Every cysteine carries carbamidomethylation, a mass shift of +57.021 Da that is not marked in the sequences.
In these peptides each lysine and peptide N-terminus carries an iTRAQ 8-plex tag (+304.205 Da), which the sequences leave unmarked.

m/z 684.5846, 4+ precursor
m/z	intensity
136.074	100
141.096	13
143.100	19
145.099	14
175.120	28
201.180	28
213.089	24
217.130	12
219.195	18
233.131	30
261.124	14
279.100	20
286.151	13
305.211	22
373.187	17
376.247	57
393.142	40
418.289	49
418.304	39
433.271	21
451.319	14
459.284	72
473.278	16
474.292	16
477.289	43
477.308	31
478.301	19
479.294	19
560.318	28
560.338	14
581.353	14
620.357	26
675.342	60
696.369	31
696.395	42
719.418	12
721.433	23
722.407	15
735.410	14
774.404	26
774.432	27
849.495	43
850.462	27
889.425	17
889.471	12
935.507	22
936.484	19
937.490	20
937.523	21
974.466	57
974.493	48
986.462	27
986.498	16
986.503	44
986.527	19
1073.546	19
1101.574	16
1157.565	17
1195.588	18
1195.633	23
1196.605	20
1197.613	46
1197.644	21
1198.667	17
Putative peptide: IYDYDVYNDLGNPDVDNSLAR (0.99)
Modifications: only the fixed ones; Elemental formula: C113[13C]7H179N30[15N]O42; Calculated monoisotopic mass: 2734.3029 Da; Mass error: +2.3 ppm; Backbone bonds with an ion: 12 of 20; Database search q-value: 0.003; Measured neutral mass: 2734.309 Da; Order taken from the database: Y4-D5, Y7-L10, G11-N12, N17-A20
Labelled peaks: 136.074 = imm. Y; 175.120 = y1+; 305.211 = whole tag; 393.142 = int(YND); 418.304 = b1+; 560.318 = y5+; 581.353 = b2+; 675.342 = y6+; 696.395 = b3+; 774.404 = y7+; 889.425 = y8+; 974.466 = b5+; 986.498 = y9+; 1073.546 = b6+; 1157.565 = y11+

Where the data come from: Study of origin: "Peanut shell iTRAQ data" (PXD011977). Biological source: Arachis hypogaea. Conditions of this sample: run type: fraction series; material: shell; extract: high-pH reversed-phase peptide fraction; itraq channels: mixed treatment conditions. The protease here was trypsin. Recorded on TripleTOF 5600.